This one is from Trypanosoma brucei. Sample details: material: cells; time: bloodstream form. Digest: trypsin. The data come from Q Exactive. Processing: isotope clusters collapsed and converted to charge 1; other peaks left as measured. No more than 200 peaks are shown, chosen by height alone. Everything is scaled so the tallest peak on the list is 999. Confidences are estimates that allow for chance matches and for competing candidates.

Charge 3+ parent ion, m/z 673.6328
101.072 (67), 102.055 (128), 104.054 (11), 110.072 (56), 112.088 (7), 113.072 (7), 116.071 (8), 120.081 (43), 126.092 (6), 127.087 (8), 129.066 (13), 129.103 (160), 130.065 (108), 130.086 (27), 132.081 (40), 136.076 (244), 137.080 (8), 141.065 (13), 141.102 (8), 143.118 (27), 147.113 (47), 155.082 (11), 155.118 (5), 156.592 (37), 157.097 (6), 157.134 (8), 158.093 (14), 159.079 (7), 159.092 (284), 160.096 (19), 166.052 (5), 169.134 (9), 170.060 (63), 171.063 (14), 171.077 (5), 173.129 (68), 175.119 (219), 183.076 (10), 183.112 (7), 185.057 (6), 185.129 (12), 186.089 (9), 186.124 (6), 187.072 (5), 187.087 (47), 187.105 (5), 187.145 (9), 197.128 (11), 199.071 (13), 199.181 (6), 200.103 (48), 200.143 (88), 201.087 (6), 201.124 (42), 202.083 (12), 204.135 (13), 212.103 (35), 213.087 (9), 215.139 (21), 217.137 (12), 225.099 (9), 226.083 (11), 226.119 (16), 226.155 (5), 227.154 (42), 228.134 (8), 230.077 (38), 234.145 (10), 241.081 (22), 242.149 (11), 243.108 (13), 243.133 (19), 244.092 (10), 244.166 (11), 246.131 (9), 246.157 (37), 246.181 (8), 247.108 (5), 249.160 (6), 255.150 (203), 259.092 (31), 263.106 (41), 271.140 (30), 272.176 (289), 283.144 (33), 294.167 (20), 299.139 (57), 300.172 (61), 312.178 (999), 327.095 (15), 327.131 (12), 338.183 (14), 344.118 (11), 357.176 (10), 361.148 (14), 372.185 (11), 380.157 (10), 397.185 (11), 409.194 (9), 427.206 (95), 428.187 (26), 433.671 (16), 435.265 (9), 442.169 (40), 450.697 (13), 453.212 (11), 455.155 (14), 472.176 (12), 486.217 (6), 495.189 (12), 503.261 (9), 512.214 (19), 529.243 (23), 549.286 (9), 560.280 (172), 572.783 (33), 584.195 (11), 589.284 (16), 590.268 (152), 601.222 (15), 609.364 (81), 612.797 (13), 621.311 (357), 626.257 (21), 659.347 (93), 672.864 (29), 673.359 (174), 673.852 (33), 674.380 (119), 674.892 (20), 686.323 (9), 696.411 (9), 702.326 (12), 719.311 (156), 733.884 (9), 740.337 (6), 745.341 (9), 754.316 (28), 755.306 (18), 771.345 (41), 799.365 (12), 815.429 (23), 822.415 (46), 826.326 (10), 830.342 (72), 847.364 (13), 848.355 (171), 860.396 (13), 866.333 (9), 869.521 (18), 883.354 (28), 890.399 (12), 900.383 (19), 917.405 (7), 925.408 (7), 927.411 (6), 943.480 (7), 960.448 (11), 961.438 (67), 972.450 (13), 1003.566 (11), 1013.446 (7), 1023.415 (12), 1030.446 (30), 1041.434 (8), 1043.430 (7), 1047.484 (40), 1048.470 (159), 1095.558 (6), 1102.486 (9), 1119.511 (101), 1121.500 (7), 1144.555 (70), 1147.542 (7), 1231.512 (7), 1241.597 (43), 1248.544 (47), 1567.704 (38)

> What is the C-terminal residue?
The residue is arginine (R).

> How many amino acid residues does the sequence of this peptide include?
16 residues in total.

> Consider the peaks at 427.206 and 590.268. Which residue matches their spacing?
The gap equals 163.062 and corresponds to tyrosine (Y), which has a residue mass of 163.063.

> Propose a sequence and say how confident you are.
WLNDNQEASLEEYN[Deamidated]HR (99%)

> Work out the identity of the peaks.
175.119,y1+ +R
312.178,y2+ +H
156.592,y2++
427.206,y3+ +N[Deamidated]
590.268,y4+ +Y
719.311,y5+ +E
848.355,y6+ +E
961.438,y7+ +L
1048.470,y8+ +S
1119.511,y9+ +A
1248.544,y10+ +E
300.172,b2+ +WL
529.243,b4+ +ND
771.345,b6+ +NQ
900.383,b7+ +E
158.093,y1-NH3+
294.167,y2-H2O+
409.194,y3-H2O+
830.342,y6-H2O+
1030.446,y8-H2O+
1102.486,y9-NH3+
1231.512,y10-NH3+
397.185,b3-NH3+
512.214,b4-NH3+
626.257,b5-NH3+
754.316,b6-NH3+
883.354,b7-NH3+
1041.434,b9-NH3+
272.176,a2+
173.129,int(SL-CO)
183.076,int(EA-H2O)
183.112,int(SL-H2O)
201.087,int(EA)
201.124,int(SL)
202.083,int(ND-CO)
215.139,int(LE-CO)
228.134,int(LN)
230.077,int(ND)
241.081,int(EE-H2O)
243.108,int(NQ)
243.133,int(LE)
259.092,int(EE)
344.118,int(NDN)
472.176,int(NDNQ)
101.072,Q immonium
102.055,E immonium
110.072,H immonium
112.088,R-NH3 immonium
136.076,Y immonium
159.092,W immonium
137.080,Y immonium M+1
160.096,W immonium M+1